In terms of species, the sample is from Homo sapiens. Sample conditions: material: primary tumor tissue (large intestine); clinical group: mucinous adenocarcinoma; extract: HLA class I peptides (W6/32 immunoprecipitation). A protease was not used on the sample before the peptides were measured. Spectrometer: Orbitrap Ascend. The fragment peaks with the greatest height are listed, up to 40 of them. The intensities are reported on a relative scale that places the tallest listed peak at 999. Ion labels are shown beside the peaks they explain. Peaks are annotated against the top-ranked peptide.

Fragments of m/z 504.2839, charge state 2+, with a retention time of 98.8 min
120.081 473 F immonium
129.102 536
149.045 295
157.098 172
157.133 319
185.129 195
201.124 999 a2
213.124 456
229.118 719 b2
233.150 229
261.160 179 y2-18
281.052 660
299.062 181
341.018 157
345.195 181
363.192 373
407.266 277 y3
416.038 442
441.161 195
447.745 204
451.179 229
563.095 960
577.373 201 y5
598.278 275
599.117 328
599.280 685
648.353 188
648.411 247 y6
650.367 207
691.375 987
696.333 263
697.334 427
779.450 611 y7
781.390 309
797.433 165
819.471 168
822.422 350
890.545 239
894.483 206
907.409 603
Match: VEMAGLKFI [99%]
PTMs: none
Chemical formula: C47H78N10O12S
Precursor error: +1.1 ppm
Explained intensity: 25%
Backbone bonds with an ion: 4 of 8
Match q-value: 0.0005
From protein: Dihydropyrimidine dehydrogenase [NADP(+)] (DPYD, Q12882)
Residues: 535-543
Organism: Homo sapiens
Measured neutral mass: 1006.553 Da
Order taken from the database: V1-E2, G5-L6, K7-I9